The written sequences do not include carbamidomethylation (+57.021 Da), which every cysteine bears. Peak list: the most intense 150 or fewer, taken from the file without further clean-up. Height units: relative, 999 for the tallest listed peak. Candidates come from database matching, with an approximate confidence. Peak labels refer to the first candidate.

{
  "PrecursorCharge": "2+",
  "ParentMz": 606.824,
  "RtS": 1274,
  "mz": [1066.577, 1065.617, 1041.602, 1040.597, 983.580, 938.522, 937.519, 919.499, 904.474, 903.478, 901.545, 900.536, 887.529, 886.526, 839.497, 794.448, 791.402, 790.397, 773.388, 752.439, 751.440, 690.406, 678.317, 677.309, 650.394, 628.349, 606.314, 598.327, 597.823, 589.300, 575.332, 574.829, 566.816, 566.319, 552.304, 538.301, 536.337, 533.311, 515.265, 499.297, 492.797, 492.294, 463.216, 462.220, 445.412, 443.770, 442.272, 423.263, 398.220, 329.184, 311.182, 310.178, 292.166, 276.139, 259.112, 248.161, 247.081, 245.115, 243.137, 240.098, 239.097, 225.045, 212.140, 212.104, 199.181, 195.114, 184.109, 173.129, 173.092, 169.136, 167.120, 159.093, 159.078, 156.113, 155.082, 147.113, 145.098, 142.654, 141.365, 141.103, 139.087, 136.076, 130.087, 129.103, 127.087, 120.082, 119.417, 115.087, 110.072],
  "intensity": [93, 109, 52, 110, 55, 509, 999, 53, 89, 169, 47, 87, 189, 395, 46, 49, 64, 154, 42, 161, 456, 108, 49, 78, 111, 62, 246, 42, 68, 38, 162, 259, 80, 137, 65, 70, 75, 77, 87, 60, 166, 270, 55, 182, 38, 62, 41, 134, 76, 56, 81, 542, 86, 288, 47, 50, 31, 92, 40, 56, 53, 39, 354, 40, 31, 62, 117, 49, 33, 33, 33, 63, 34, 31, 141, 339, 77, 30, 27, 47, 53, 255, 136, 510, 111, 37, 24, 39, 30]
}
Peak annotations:
147.11  y_1
310.18  y_2
423.26  y_3
650.39  y_5
751.44  y_6
937.52  y_7
1065.62  y_8
533.31  y_8^2+
276.14  b_2
462.22  b_3
677.31  b_5
790.40  b_6
903.48  b_7
129.10  y_1-H2O
130.09  y_1-NH3
292.17  y_2-H2O
212.14  b_2-CH4SO
259.11  b_2-NH3
398.22  b_3-CH4SO
574.83  p-CH4SO^2+
597.82  p-H2O^2+
329.18  int. TNL
515.27  int. WTNL
136.08  immonium Y
159.09  immonium W
311.18  y_2 iso1
575.33  p-CH4SO^2+ iso1
598.33  p-H2O^2+ iso1
678.32  b_5 iso1
752.44  y_6 iso1
791.40  b_6 iso1
904.47  b_7 iso1
938.52  y_7 iso1
Best match: M[Oxidation]KWTNLLYK
Confidence: 0.99
Modified residues: oxidation on M1; Formula: C57H89N13O14S; Explained intensity: 62%; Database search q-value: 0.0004; Protein: Surfeit locus protein 6 (SURF6, O75683); Protein's organism: Homo sapiens; Stretches of unproven order: none

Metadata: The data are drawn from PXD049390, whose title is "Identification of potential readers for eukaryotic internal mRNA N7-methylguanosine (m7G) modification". The specimen is from Homo sapiens. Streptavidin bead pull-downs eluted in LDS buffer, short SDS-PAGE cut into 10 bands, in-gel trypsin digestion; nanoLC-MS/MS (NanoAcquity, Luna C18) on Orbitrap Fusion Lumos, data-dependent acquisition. Sample conditions: strain: HepG2; material: cell lysate; extract: biotinylated RNA probe streptavidin pull-down; fraction: gel band 05. Proteolysis was carried out with trypsin. Mass spectrometer used: Orbitrap Fusion Lumos.